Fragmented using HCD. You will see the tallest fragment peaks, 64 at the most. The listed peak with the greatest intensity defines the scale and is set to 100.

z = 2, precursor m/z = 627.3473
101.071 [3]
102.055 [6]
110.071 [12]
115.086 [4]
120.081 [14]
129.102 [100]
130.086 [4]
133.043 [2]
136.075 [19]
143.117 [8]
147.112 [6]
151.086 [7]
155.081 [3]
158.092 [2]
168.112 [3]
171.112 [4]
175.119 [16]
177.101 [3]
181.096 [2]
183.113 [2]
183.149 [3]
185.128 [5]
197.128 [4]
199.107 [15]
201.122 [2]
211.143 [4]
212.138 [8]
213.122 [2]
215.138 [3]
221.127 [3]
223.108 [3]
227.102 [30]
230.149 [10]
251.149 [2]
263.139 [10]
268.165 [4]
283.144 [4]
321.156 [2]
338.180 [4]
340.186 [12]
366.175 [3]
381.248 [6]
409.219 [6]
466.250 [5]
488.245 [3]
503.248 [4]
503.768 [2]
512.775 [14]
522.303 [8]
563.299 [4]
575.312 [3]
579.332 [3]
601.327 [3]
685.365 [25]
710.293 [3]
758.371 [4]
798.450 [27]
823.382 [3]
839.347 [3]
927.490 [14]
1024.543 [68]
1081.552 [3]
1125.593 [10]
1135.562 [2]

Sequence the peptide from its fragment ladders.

Since the precursor at m/z 627.3473 has charge 2+, its neutral mass is 1252.680 Da.

For the y series, read from the C-terminus and start from water plus a proton (19.018):
y1 175.119: +156.101 = R
y2 338.180: +163.061 = Y
y3 409.219: +71.039 = A
y4 522.303: +113.084 = L/I
y5 685.365: +163.062 = Y
y6 798.450: +113.085 = L/I
y7 927.490: +129.040 = E
y8 1024.543: +97.053 = P
y9 1125.593: +101.050 = T
MH+ - last y ion: 128.09 = K

For the matched peptide, KTPEIYLAYR, the calculated mass is 1252.682 Da. These steps cannot tell L from I.

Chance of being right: 99%
What each peak is: 102.06 = Imm-E, 136.08 = Imm-Y, 158.09 = y1-NH3, 171.11 = TP-CO internal, 175.12 = y1, 181.10 = TP-H2O internal, 185.13 = LA internal, 199.11 = TP internal, 212.14 = b2-H2O, 213.12 = b2-NH3, 227.10 = PE internal, 230.15 = b2, 321.16 = y2-NH3, 338.18 = y2, 340.19 = PEI internal, 409.22 = y3, 503.25 = PEIY internal, 503.77 = y8-H2O^2, 512.78 = y8^2, 522.30 = y4, 563.30 = y9^2, 685.37 = y5, 798.45 = y6, 927.49 = y7, 1024.54 = y8, 1125.59 = y9